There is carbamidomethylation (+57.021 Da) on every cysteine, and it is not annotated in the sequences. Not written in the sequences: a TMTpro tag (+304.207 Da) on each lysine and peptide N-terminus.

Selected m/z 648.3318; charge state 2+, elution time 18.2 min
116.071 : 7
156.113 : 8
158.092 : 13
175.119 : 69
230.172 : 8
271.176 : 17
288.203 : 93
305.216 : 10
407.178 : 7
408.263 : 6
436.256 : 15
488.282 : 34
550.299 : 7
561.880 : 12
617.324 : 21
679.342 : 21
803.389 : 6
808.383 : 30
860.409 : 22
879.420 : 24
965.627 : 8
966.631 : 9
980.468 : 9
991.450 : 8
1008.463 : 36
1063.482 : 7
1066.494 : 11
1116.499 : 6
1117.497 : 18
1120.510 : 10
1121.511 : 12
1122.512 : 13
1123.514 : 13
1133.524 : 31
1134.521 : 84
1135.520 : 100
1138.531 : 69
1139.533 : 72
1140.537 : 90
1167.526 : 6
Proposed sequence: MGGEEAEIR (very strong)
Modifications: only the fixed ones | Elemental formula: C47[13C]7H91N13[15N]2O19S | Monoisotopic mass: 1294.6512 Da | Precursor error: -1.7 ppm | Share of listed intensity explained: 42% | Taxon: Homo sapiens | Residues the ladder does not order: none
Marked peaks:
y1: 175.119
y2: 288.203
y4: 488.282
y5: 617.324
y7: 803.389
y8: 860.409
b1: 436.256
b3: 550.299
b4: 679.342
b5: 808.383
b6: 879.420
b7: 1008.463
y1-NH3: 158.092
y2-NH3: 271.176
a1: 408.263
a7: 980.468
cleaved tag: 305.216

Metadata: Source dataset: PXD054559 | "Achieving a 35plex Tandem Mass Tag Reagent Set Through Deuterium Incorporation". Biological source: Homo sapiens. Recorded for this sample: material: cells. Enzyme: trypsin. These are HCD spectra.